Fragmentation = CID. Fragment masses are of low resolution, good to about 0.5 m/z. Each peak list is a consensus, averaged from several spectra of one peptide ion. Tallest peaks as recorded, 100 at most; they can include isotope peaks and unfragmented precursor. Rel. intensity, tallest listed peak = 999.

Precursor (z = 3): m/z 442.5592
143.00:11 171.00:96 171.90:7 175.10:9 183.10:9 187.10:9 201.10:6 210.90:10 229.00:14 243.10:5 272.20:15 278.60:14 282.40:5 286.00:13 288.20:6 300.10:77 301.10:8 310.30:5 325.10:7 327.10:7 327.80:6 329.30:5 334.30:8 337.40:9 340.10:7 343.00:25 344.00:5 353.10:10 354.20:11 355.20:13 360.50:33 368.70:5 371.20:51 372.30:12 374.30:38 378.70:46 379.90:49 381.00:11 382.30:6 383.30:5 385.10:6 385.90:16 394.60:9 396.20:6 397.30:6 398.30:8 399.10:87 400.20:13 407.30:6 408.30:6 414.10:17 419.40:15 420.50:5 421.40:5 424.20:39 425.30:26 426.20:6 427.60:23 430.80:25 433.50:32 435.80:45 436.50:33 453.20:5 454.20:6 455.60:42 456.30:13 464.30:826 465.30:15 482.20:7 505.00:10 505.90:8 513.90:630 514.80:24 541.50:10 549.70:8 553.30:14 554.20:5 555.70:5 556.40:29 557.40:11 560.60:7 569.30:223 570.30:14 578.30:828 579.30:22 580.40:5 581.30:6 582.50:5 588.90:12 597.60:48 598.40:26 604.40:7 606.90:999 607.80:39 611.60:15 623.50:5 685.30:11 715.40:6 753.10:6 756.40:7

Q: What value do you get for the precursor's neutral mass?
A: Taking the proton mass 1.00728 off the m/z and then multiplying by 3 gives 1324.656 Da.

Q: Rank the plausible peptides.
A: LGEVGNAEHMLR
Confidence in the match: 99%

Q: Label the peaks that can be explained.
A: b2 = 171.00, b3 = 300.10, a4 = 371.20, y6^2 = 378.70, b4 = 399.10, b4 iso1 = 400.20, y7^2 = 435.80, y8^2 = 464.30, y9^2 = 513.90, y4 = 556.40, y4 iso1 = 557.40, y10-18^2 = 569.30, y10^2 = 578.30, y11^2 = 606.90